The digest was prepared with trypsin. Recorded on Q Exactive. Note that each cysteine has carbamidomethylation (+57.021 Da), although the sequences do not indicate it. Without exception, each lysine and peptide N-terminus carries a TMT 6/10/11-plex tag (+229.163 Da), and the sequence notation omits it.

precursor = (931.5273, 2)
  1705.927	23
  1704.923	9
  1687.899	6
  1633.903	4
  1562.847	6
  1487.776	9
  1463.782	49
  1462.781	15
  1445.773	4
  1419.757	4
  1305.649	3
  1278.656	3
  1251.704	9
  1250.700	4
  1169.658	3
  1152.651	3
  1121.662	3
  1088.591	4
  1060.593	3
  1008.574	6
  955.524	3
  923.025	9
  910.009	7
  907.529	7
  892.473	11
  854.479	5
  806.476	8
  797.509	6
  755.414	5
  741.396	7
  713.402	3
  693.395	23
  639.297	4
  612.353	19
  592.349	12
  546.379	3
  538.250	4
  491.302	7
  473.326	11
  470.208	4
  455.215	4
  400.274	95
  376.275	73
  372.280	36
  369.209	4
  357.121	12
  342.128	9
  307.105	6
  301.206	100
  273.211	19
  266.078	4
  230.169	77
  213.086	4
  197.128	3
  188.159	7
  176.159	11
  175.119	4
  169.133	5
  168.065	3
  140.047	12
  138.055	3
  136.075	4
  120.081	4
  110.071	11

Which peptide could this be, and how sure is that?
AVPDELTTITTDK [99%]

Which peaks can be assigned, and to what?
b1 301.21; b2 400.27; intact tag 230.17; y1 376.28; a2 372.28; y4 693.40; b4 612.35; a1 273.21; y11 1462.78; y3 592.35; int(PDE) 342.13; y5 806.48; y2 491.30; b5 741.40; y6 907.53; y7 1008.57; b6 854.48; int(VP-CO) 169.13; int(PDEL) 455.22; y9 1250.70; int(PD) 213.09; y8 1121.66; b9 1169.66; int(VP) 197.13; a5 713.40; b7 955.52

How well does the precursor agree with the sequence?
m/z calculated: 931.5298. Resulting error: -2.7 ppm.

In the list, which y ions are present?
y1, y2, y3, y4, y5, y6, y7, y8, y9 and y11.

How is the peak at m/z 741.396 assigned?
m/z 741.396 is assigned as b5, that is, the first 5 residues (AVPDE), charge 1+.